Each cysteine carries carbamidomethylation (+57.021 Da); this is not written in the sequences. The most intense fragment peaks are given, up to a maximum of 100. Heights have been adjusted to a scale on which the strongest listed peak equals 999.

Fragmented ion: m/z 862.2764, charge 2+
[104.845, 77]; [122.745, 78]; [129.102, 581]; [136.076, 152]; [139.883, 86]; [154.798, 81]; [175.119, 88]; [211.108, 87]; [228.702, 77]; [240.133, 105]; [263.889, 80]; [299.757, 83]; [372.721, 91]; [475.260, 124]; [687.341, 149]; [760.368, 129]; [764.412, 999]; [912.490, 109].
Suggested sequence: none found
Precursor neutral mass: 1722.538 Da

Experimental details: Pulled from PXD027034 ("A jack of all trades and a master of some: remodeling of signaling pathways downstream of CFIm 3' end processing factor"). The sample comes from Homo sapiens. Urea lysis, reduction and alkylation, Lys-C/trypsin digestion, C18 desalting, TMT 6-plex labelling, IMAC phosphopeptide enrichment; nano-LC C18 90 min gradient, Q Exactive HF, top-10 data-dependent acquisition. The sample: material: cultured cells (cell line). The data come from Q Exactive HF.